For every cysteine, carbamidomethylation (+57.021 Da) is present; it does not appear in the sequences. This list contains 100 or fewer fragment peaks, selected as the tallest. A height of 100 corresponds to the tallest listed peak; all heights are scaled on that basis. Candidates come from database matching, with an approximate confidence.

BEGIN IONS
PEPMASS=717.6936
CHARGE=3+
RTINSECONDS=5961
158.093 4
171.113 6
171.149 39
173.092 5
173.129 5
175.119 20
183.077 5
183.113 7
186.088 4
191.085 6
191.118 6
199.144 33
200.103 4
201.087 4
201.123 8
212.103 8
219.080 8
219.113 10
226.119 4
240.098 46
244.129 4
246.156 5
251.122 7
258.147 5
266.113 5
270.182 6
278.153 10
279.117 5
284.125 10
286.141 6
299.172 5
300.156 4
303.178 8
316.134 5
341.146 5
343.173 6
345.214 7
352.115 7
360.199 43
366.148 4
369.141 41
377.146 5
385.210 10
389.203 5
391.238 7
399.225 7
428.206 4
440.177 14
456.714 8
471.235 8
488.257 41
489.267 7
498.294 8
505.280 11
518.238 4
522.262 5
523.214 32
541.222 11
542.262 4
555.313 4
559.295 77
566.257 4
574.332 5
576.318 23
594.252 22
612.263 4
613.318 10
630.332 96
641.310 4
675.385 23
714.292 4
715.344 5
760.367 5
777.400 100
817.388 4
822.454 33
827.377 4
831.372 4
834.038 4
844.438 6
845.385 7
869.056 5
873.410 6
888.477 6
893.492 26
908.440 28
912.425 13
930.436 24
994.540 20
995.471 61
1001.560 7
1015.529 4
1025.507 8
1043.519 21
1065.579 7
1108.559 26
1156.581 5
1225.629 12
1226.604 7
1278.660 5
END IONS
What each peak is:
m/z 158.093: y1-NH3
m/z 171.113: internal VA
m/z 171.149: a2
m/z 173.129: internal LS-CO
m/z 175.119: y1
m/z 183.113: internal LS-H2O
m/z 186.088: internal QG
m/z 191.085: internal SM-CO
m/z 191.118: internal FA-CO
m/z 199.144: b2
m/z 200.103: internal AQ
m/z 201.123: internal LS
m/z 219.080: internal SM
m/z 219.113: internal FA
m/z 246.156: y2
m/z 251.122: internal MF-CO
m/z 270.182: b3
m/z 279.117: internal MF
m/z 286.141: internal VAD
m/z 300.156: internal ADL
m/z 303.178: y3
m/z 343.173: y4-NH3
m/z 360.199: y4
m/z 366.148: internal SMF
m/z 385.210: b4
m/z 389.203: y8++
m/z 399.225: internal VADL
m/z 471.235: y5-NH3
m/z 488.257: y5
m/z 498.294: b5
m/z 555.313: b6
m/z 559.295: y6
m/z 630.332: y7
m/z 715.344: b7
m/z 760.367: y8-NH3
m/z 777.400: y8
m/z 873.410: b9
m/z 908.440: y9
m/z 912.425: b10-H2O
m/z 930.436: b10
m/z 995.471: y10
m/z 1015.529: a11
m/z 1025.507: b11-H2O
m/z 1043.519: b11
m/z 1108.559: y11
m/z 1225.629: b13-H2O
m/z 1278.660: y13
Plausible peptides:
#1 VVADLGCGTGILSMFAAQGGAR [near certain]
Mods: only the fixed ones | Molecular formula: C91H151N27O29S2 | Calculated mass: 2150.0612 Da | Mass error: -1.1 ppm | Intensity explained: 61% | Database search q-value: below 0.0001 | From protein: Protein arginine N-methyltransferase domain-containing protein (MXAN_4412, Q1D440) | Location: 160-181 | Organism: Myxococcus xanthus

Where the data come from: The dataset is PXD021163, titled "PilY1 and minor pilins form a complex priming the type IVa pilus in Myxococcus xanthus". Species: Myxococcus xanthus DK 1622. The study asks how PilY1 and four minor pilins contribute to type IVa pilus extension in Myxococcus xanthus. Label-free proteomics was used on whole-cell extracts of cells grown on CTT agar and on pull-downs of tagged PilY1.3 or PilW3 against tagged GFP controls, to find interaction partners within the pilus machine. Conditions of this sample: strain: DK1622 derivative. Proteolysis was carried out with trypsin. Spectra from Q Exactive.